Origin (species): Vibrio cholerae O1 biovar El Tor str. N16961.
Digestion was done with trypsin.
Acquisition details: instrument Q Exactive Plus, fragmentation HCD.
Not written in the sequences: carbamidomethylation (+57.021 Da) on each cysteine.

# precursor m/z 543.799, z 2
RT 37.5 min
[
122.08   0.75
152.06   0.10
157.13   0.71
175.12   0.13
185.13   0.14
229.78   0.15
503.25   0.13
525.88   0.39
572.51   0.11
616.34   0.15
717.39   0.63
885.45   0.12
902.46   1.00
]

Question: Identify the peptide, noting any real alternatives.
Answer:
#1 AIGQTIEQAR (secure, 99%)

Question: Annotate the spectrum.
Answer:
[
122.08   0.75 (?)
152.06   0.10 (?)
157.13   0.71 (a2)
175.12   0.13 (y1)
185.13   0.14 (b2)
229.78   0.15 (?)
503.25   0.13 (y4)
525.88   0.39 (?)
572.51   0.11 (?)
616.34   0.15 (y5)
717.39   0.63 (y6)
885.45   0.12 (y8-NH3)
902.46   1.00 (y8)
]

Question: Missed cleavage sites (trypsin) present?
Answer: Count: 0.

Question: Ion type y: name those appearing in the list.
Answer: y1, y4, y5, y6 and y8.